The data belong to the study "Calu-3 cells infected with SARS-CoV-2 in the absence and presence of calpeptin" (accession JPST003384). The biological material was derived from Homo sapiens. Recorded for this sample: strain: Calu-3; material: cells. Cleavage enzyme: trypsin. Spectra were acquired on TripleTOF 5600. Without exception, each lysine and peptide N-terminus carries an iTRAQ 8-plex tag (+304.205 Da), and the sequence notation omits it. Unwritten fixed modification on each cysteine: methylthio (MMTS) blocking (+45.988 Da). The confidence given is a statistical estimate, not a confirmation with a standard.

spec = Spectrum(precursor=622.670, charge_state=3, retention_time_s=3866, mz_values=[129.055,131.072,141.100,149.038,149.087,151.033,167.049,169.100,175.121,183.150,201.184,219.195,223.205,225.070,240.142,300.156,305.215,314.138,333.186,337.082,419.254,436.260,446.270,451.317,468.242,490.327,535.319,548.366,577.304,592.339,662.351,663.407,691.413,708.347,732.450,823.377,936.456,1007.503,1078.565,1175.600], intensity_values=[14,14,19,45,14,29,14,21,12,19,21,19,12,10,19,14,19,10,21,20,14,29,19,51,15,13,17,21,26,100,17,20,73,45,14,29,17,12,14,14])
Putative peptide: MVGVPAALDMMLTGR
Match confidence: high
PTMs: only the fixed ones
Backbone bonds with an ion: 12 of 14
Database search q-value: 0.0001
Protein match: Trifunctional enzyme subunit alpha, mitochondrial (HADHA, P40939)
Residues: 191-205
Precursor neutral mass: 1864.988 Da
Peak annotations: y1 = 175.121, int. ALD = 300.156, y3 = 333.186, b1 = 436.260, y4 = 446.270, int. PAALD = 468.242, b2 = 535.319, y5 = 577.304, b3 = 592.339, b4 = 691.413, y6 = 708.347, y7 = 823.377, y8 = 936.456, y9 = 1007.503, y11 = 1175.600